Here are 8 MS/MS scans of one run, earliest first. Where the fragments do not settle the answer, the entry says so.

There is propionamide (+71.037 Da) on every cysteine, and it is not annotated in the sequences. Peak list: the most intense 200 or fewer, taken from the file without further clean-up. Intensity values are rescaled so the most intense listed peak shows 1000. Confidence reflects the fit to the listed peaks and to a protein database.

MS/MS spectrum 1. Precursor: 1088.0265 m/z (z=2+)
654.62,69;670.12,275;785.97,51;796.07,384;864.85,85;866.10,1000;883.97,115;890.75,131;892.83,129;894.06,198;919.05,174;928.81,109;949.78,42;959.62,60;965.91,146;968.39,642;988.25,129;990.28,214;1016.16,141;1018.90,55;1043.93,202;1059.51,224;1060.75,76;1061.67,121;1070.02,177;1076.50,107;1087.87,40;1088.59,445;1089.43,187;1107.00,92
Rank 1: no reliable match
Neutral mass: 2174.038 Da

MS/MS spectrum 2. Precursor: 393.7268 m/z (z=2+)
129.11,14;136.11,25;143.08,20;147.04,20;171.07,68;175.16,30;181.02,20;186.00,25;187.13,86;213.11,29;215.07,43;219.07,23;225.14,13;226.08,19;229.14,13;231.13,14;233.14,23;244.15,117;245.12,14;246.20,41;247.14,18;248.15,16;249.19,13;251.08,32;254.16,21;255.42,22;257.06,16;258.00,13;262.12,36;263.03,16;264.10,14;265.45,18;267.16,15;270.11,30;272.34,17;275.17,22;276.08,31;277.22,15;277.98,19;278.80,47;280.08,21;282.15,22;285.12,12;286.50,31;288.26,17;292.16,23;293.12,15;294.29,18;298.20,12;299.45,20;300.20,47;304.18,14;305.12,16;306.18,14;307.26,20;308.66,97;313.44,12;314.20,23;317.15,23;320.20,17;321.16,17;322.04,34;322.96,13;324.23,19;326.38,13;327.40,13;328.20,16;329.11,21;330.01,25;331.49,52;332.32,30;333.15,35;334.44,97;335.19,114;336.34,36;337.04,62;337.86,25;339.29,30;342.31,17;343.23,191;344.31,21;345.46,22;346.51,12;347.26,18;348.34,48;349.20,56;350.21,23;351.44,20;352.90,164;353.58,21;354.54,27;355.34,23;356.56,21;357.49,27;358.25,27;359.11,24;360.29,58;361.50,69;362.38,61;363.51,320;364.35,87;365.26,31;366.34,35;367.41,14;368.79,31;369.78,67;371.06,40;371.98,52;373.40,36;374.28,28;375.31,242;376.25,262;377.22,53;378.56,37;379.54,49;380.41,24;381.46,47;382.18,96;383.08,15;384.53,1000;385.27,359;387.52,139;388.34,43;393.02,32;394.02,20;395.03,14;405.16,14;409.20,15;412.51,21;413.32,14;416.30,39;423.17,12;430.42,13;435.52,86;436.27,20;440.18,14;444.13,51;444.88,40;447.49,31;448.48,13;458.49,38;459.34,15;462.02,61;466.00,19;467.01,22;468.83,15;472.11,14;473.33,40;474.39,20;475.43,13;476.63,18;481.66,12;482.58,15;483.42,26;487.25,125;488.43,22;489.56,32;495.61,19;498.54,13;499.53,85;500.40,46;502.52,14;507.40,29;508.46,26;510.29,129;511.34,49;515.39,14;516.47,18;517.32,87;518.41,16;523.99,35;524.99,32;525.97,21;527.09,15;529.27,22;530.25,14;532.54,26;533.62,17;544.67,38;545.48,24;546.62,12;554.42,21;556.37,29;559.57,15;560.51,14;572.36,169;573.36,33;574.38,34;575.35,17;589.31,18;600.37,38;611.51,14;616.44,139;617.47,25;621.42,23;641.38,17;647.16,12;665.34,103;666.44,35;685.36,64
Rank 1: unassigned
Neutral mass: 785.439 Da

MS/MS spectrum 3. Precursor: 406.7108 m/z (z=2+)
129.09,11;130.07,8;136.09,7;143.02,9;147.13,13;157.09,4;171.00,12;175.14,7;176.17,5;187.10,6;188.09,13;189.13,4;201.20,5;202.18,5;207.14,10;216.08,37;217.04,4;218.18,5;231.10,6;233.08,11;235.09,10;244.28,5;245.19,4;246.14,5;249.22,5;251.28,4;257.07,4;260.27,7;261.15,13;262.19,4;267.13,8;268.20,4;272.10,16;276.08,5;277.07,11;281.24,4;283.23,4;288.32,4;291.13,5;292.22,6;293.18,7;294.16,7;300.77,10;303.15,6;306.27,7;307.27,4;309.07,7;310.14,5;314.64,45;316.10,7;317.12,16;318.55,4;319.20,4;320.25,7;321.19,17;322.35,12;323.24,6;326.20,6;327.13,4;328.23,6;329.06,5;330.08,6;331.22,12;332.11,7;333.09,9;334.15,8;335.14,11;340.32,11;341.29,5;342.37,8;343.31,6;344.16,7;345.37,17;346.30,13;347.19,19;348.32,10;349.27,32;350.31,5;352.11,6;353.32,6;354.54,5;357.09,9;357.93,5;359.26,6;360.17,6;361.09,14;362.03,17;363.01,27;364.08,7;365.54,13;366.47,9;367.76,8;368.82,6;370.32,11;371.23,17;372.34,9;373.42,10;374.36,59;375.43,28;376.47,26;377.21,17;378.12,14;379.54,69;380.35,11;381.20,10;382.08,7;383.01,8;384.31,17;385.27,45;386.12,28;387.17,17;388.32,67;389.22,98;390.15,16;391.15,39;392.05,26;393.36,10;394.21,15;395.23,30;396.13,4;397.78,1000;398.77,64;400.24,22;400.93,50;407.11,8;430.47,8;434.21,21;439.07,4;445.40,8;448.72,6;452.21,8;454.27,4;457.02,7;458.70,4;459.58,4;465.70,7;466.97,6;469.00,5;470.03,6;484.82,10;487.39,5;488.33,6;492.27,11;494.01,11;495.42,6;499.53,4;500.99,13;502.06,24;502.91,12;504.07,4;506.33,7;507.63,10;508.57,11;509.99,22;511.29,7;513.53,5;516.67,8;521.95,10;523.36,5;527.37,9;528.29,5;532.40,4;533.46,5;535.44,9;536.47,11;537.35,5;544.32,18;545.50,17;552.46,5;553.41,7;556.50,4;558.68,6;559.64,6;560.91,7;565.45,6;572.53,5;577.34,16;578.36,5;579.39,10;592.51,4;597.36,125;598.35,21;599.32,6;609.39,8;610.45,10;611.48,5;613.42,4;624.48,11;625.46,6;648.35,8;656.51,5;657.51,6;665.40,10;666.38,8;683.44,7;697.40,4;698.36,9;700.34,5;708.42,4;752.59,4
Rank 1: NTYLSSK
Confidence in the match: tentative, 45%
Neutral mass: 811.407 Da
Annotation: 434.21 (y4); 597.36 (y5); 397.78 (parent-H2O^2); 598.35 (y5+i)

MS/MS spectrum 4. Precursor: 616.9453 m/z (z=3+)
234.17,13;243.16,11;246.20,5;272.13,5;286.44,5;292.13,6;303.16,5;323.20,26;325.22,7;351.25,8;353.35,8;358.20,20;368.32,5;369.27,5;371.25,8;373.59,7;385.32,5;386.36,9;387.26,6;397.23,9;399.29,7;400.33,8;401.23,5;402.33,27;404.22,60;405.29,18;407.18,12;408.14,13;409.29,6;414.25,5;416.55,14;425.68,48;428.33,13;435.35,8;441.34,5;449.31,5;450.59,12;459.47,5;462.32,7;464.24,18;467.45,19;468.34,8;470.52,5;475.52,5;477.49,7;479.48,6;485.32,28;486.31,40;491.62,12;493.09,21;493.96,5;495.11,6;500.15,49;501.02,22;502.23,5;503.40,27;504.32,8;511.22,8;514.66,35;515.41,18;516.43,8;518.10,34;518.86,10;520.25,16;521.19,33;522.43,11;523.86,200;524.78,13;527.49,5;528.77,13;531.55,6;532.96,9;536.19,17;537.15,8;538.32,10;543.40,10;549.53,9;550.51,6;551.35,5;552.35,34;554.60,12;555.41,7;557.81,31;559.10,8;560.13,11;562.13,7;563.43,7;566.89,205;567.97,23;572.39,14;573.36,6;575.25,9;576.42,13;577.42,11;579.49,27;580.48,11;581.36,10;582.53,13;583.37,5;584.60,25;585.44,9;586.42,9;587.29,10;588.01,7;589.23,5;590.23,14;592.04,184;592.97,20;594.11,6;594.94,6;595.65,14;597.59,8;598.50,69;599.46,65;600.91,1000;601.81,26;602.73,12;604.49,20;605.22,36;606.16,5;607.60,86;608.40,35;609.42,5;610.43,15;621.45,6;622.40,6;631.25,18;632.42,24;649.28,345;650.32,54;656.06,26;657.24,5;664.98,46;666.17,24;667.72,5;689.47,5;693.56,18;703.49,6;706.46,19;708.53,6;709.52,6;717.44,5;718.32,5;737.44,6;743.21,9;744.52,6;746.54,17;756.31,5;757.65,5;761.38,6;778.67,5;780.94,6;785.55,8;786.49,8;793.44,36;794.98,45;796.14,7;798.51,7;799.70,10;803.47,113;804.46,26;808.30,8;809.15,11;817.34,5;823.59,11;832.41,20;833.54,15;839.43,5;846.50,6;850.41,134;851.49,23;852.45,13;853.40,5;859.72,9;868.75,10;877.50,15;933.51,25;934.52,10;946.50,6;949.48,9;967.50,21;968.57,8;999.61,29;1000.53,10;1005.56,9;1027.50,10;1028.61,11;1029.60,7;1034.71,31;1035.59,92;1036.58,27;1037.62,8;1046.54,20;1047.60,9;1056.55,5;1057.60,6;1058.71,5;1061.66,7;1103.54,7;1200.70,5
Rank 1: no peptide assigned
Neutral mass: 1847.814 Da

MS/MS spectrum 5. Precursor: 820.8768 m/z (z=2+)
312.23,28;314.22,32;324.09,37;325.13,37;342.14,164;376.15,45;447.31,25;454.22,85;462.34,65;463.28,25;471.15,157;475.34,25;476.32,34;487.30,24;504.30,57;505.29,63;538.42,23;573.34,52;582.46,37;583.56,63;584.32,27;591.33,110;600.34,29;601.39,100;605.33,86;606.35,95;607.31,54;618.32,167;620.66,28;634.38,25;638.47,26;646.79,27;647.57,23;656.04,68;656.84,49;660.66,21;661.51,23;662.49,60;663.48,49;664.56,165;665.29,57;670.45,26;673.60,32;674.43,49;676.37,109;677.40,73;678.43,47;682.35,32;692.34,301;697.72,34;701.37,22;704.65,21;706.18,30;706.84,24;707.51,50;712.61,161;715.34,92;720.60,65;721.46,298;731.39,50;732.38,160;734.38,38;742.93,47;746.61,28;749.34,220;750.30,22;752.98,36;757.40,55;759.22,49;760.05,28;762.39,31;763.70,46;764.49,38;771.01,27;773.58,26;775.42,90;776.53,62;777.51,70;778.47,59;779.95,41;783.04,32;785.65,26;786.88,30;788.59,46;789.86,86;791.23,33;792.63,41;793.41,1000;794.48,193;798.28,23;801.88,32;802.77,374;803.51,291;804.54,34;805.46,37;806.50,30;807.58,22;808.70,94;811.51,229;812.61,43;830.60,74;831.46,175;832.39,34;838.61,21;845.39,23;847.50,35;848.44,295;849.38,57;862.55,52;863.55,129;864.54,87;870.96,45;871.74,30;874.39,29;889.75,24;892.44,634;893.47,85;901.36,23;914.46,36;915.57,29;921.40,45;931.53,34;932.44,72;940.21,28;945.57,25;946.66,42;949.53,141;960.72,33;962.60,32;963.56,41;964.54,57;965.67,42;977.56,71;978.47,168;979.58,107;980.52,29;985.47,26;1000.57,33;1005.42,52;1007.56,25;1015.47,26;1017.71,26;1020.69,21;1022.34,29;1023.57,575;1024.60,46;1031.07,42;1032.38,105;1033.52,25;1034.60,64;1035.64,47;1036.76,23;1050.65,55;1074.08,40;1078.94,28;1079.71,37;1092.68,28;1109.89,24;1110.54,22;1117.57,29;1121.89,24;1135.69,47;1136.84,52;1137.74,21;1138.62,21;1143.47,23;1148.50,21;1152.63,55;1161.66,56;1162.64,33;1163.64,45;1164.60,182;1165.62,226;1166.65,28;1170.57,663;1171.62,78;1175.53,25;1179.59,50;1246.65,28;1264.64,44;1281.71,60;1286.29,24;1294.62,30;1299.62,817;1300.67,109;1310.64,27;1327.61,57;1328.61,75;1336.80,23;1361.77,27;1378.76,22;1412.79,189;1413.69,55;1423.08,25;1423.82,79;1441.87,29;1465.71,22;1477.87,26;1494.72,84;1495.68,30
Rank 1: unassigned
Neutral mass: 1639.739 Da

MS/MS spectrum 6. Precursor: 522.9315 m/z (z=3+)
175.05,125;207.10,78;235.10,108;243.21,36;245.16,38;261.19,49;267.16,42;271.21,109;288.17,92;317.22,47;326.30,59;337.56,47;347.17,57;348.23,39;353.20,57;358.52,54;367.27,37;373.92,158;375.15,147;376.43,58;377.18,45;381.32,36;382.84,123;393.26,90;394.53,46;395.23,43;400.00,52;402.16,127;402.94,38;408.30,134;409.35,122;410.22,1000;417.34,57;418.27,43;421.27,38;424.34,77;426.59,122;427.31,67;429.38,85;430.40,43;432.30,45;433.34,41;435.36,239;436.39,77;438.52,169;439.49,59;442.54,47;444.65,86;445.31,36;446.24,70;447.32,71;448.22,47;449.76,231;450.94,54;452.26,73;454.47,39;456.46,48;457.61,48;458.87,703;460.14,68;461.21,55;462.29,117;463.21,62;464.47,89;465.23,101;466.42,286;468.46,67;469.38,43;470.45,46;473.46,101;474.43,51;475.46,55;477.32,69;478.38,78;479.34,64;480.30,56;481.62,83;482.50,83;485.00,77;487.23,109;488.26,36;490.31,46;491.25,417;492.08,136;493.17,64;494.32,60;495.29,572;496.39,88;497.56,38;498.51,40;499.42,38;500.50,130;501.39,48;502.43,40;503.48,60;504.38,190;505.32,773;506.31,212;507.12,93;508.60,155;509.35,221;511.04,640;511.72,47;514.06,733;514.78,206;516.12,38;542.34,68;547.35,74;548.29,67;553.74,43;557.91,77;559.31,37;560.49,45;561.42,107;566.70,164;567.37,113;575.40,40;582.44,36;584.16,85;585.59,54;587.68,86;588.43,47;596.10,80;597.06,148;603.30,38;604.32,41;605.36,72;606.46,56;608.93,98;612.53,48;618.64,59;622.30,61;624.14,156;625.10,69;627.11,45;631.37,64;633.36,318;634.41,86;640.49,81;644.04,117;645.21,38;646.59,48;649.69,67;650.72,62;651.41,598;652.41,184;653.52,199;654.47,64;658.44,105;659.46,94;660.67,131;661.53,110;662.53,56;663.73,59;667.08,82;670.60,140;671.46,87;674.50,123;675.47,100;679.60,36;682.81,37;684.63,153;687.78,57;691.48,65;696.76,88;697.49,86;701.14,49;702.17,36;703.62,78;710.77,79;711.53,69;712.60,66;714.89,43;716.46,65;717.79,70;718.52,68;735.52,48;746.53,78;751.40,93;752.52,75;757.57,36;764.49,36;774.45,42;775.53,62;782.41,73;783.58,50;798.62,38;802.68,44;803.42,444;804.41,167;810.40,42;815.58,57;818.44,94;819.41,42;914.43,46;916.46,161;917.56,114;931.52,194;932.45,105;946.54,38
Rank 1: KVM(+15.99)SPDELESFLR
Confidence in the match: fairly confident, 90%
Modifications: oxidation on M3
Chemical formula: C68H111N17O23S
Theoretical neutral mass: 1565.7759 Da
Explained intensity: 18%
Neutral mass: 1565.773 Da
Residues whose order the peaks leave open: K1-V2, E9-S10
Annotation: 175.05 (y1); 288.17 (y2); 435.36 (y3); 651.41 (y5); 764.49 (y6); 382.84 (y6^2); 597.06 (y10^2); 670.60 (y11^2); 462.29 (b4); 559.31 (b5); 674.50 (b6); 803.42 (b7); 402.16 (b7^2); 916.46 (b8); 458.87 (b8^2); 640.49 (b11^2); 436.39 (y3+i); 652.41 (y5+i); 804.41 (b7+i); 917.56 (b8+i)

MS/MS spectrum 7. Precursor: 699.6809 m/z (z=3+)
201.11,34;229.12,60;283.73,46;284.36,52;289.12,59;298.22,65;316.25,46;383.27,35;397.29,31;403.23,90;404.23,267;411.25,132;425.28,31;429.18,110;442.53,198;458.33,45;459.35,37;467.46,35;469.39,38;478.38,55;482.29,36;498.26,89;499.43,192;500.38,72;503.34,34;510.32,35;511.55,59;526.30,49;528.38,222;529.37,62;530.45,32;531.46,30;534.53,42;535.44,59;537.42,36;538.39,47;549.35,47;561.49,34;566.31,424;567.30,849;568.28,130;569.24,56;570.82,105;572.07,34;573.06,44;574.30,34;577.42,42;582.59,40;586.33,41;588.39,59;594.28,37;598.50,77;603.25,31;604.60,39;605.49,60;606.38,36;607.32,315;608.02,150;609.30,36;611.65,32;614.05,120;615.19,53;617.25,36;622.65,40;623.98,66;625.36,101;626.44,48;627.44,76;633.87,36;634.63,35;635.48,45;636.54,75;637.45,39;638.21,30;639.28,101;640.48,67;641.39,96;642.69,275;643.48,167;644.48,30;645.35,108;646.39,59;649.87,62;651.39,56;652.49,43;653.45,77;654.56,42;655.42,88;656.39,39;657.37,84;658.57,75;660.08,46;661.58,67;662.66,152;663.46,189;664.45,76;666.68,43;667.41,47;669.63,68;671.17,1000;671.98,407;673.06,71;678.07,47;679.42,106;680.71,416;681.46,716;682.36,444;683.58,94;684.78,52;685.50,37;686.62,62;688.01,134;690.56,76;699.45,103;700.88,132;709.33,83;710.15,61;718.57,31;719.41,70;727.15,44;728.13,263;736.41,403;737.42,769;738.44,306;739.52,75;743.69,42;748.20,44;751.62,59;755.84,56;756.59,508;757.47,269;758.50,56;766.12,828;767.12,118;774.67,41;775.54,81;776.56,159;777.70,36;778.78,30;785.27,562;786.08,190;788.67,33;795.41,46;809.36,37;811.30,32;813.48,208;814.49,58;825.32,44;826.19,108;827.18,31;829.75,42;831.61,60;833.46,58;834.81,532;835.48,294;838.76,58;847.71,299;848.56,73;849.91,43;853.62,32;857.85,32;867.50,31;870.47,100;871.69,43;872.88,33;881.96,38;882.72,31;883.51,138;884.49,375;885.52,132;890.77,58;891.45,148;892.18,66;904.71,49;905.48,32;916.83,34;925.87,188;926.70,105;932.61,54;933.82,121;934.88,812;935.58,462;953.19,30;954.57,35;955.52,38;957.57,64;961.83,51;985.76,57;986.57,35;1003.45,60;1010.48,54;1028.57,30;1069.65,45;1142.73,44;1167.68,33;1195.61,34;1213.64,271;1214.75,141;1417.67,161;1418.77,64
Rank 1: unassigned
Neutral mass: 2096.021 Da

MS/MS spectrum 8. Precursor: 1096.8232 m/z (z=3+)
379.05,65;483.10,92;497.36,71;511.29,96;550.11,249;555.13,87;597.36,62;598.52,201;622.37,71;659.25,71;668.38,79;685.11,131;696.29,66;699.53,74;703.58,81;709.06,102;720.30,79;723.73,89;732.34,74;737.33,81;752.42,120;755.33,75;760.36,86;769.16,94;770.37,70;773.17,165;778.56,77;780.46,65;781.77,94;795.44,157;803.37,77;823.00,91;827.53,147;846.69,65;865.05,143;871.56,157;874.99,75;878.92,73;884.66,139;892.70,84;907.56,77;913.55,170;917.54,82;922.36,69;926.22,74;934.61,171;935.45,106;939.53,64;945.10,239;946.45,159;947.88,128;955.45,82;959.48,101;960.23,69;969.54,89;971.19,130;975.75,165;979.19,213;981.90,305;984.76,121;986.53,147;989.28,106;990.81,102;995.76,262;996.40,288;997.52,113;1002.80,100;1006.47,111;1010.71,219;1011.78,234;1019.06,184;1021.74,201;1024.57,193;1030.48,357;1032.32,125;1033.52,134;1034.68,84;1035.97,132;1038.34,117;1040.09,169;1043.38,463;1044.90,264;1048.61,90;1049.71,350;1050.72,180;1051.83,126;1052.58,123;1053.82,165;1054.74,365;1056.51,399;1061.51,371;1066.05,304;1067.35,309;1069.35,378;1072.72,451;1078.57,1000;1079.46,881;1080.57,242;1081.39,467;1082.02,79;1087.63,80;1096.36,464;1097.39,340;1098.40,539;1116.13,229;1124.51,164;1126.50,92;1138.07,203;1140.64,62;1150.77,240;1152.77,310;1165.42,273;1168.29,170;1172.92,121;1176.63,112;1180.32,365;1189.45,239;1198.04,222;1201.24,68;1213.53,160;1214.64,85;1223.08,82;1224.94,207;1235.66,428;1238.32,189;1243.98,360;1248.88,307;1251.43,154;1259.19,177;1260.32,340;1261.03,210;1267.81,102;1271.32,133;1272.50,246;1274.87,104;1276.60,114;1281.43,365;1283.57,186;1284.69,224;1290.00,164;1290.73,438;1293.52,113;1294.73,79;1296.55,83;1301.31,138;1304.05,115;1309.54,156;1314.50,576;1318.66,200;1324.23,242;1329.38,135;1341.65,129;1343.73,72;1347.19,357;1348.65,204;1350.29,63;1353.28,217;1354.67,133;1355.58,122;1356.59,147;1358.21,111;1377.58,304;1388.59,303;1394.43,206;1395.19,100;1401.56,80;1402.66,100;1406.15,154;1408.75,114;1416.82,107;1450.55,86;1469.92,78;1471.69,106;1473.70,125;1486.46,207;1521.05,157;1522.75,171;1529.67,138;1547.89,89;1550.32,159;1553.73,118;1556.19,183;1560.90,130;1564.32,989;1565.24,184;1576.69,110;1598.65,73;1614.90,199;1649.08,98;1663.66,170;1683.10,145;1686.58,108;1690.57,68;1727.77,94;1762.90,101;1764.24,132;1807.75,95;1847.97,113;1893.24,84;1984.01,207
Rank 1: unassigned
Neutral mass: 3287.448 Da

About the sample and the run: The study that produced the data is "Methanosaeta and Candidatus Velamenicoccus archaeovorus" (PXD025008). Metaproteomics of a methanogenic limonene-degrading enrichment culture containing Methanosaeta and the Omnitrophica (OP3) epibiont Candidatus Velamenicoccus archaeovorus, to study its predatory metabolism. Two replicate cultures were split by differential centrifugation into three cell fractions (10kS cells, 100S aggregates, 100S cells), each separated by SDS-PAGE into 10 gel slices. Conditions of this sample: run type: fraction series; organism: Methanosaeta and Candidatus Velamenicoccus archaeovorus (enrichment culture); material: cells; medium: methanogenic medium with limonene as carbon source; extract: 10 000 S pellet (10kS cells); fraction: gel slice 02. The protein sample was treated with trypsin for digestion. Run on LTQ Orbitrap Velos, fragmented with CID. Low-resolution MS/MS; allow 0.5 m/z on fragment masses.